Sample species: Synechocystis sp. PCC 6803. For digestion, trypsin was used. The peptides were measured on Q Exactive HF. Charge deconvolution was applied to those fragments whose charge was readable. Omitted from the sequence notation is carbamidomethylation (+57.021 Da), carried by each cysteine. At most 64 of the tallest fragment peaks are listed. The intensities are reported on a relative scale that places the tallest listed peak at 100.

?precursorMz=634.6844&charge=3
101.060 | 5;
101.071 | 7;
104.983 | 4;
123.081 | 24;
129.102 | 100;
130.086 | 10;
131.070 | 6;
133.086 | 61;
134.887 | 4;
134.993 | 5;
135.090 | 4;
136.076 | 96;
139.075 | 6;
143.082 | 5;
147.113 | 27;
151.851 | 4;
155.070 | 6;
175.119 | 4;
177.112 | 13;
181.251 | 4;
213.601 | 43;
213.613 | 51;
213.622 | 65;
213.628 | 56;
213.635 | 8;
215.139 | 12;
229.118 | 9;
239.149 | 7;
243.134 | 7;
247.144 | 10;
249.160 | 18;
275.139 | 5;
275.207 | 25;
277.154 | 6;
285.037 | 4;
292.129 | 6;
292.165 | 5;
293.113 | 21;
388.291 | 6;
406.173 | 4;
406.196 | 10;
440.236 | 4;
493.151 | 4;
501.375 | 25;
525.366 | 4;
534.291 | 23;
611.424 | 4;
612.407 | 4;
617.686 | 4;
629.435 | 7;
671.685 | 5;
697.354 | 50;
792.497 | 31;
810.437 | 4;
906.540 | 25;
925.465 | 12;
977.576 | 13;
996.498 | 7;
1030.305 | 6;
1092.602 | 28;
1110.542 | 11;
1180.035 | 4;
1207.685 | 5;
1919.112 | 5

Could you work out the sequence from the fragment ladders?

Precursor neutral mass is 1901.031 Da (m/z 634.6844, charge state 3+).

With water plus a proton (19.018) as the starting point, the y ladder from the C-terminus reads:
y1 147.113: +128.095 = K
y2 275.207: +128.094 = K
y3 388.291: +113.084 = L/I
y4 501.375: +113.084 = L/I
y5 629.435: +128.060 = Q
y6 792.497: +163.062 = Y
y7 906.540: +114.043 = N
y8 977.576: +71.036 = A
y9 1092.602: +115.026 = D
The last y ion falls 809.44 short of MH+, which corresponds to an unresolved gap

The b series goes from the N-terminus, and its starting value is a proton (1.007):
b2 292.165: +291.158 = tentatively K + Y, order unknown
b4 534.291: +242.126 = tentatively E + L/I, or K + N, order unknown
b5 697.354: +163.063 = Y
b6 810.437: +113.083 = L/I
b7 925.465: +115.028 = D
b8 996.498: +71.033 = A
b9 1110.542: +114.044 = N

These singly charged ions give only part of the sequence: <gap 291.158><gap 242.126>YLDANYQLLKK. L = Leu or Ile.

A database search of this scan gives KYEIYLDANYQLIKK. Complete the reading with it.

291.158 = KY (calculated 291.158)
242.126 = EI (calculated 242.127)
Calculated mass 1901.030 Da; observed 1901.031 Da.

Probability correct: 0.99
Peak identities: y(1)-18 129.102; immonium Y 136.076; b(5) 697.354; y(6) 792.497; y(9) 1092.602; y(1) 147.113; y(2) 275.207; y(7) 906.540; y(4) 501.375; b(4) 534.291; y(8) 977.576; b(7) 925.465; b(9) 1110.542; internal-YEI 406.196; y(1)-17 130.086; y(5) 629.435; immonium Q 101.071; b(8) 996.498; y(3) 388.291; b(2)-17 275.139; b(2) 292.165; internal-NYQ 406.173; b(6) 810.437; y(5)-17 612.407